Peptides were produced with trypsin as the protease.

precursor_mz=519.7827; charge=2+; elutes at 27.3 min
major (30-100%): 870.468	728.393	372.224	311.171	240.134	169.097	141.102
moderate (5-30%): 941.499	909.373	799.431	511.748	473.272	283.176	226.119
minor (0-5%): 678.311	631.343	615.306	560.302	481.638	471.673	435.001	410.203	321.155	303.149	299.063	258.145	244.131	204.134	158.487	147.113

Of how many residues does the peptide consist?
Length: 11 residues.

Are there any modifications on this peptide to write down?
Negative.

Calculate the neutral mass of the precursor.
1037.551 Da, i.e. (m/z − 1.00728) × 2.

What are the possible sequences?
PAAAPASTPQK
Estimated probability: 99%

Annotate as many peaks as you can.
728.393 [y(7)] | 240.134 [b(3)] | 372.224 [y(3)] | 169.097 [b(2)] | 870.468 [y(9)] | 141.102 [a(2)] | 311.171 [b(4)] | 941.499 [y(10)] | 799.431 [y(8)] | 473.272 [y(4)] | 226.119 [PQ internal] | 283.176 [a(4)] | 631.343 [y(6)] | 560.302 [y(5)] | 147.113 [y(1)] | 258.145 [y(2)-NH3]

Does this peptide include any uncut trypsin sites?
No site was missed.

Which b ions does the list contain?
b2, b3 and b4.

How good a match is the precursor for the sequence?
Calculated m/z 519.7826 implies an error of +0.3 ppm.